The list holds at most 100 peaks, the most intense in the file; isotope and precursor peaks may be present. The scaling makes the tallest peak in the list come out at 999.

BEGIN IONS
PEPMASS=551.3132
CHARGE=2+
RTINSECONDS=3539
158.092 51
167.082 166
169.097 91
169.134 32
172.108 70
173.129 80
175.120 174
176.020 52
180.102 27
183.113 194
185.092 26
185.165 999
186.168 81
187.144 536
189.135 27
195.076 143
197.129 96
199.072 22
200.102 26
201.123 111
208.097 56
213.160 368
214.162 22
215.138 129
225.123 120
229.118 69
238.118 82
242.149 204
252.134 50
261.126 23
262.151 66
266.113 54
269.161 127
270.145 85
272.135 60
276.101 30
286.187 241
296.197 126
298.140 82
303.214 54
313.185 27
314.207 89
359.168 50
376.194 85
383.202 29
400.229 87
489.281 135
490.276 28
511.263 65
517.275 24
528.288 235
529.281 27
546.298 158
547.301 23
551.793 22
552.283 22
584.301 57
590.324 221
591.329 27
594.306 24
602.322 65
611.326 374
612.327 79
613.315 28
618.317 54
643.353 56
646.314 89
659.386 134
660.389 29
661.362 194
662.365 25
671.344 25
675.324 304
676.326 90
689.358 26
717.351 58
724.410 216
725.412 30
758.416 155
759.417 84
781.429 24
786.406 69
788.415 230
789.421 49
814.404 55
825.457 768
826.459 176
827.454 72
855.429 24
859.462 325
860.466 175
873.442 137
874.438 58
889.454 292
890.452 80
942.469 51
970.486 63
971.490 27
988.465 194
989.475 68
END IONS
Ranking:
- VITIM[Oxidation]QNPR[Methyl] (confidence 0.85)
Precursor error: +9.6 ppm
Intensity explained: 46%
Bond coverage: 7 of 8
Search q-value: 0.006
Observed mass: 1100.612 Da
Order not shown by the fragments: V1-I2
Peaks accounted for:
| m/z | ion |
|---|---|
| 185.165 | a2 |
| 825.457 | y7-64 |
| 611.326 | y5-64 |
| 213.160 | b2 |
| 675.324 | y5 |
| 889.454 | y7 |
| 286.187 | y2 |
| 528.288 | y4 |
| 788.415 | y6 |
| 724.410 | y6-64 |
| 826.459 | y7-64 isotope |
| 269.161 | y2-17 |
| 296.197 | b3-18 |
| 676.326 | y5 isotope |
| 314.207 | b3 |
| 400.229 | y3 |
| 186.168 | a2 isotope |
| 890.452 | y7 isotope |
| 612.327 | y5-64 isotope |
| 172.108 | y1-17 |
| 511.263 | y4-17 |
| 789.421 | y6 isotope |
| 725.412 | y6-64 isotope |
| 383.202 | y3-17 |
| 189.135 | y1 |
| 214.162 | b2 isotope |

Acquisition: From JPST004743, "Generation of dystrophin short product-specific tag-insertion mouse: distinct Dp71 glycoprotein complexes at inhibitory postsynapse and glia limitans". The biological material was derived from Mus musculus. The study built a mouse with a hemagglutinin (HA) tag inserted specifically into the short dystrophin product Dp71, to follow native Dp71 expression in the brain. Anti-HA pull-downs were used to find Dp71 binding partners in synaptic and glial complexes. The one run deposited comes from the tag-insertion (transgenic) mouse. Proteolysis was carried out with trypsin. Recorded with HCD fragmentation (instrument: Q Exactive).